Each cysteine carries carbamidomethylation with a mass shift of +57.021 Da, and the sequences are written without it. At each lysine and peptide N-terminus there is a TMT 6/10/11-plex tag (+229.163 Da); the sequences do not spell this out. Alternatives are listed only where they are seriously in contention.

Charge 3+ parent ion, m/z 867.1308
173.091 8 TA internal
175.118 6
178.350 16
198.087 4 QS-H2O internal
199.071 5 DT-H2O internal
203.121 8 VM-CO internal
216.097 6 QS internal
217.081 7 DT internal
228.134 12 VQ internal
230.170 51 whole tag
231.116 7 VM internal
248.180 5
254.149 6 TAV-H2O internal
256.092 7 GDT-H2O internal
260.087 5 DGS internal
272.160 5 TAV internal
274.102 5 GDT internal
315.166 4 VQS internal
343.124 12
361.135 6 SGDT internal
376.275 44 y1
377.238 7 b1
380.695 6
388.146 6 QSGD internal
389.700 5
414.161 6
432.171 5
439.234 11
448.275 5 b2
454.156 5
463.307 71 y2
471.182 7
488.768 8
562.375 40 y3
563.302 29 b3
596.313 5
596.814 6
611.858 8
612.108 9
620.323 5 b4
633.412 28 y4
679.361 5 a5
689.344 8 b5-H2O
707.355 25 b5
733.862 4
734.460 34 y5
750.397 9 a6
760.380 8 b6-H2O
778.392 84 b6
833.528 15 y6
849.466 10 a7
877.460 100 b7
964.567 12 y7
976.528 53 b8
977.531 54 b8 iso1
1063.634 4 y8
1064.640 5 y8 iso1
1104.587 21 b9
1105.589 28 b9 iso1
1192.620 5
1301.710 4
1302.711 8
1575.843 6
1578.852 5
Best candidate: FADGSAVVQSGDTAVMVTAVSK via the M+1 peak (probable, 90%)
Chemical formula: C107[13C]8H190N26[15N]2O37S
Theoretical neutral mass: 2597.3776 Da
Share of listed intensity explained: 85%
Bond coverage: 17 of 21
From protein: Polyribonucleotide nucleotidyltransferase 1, mitochondrial (PNPT1, Q8TCS8)
Residues the ladder does not order: S10-A14

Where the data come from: Organisms in this study: Homo sapiens and Mus musculus. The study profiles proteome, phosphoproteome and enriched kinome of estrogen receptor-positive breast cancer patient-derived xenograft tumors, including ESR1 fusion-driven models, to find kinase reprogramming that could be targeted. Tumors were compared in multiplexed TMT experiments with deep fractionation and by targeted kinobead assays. Conditions of this sample: material: patient-derived xenograft tumor; clinical group: ER-positive breast cancer; fraction: 05. Enzyme used for proteolysis: trypsin. Spectra were recorded on LTQ Orbitrap using HCD fragmentation.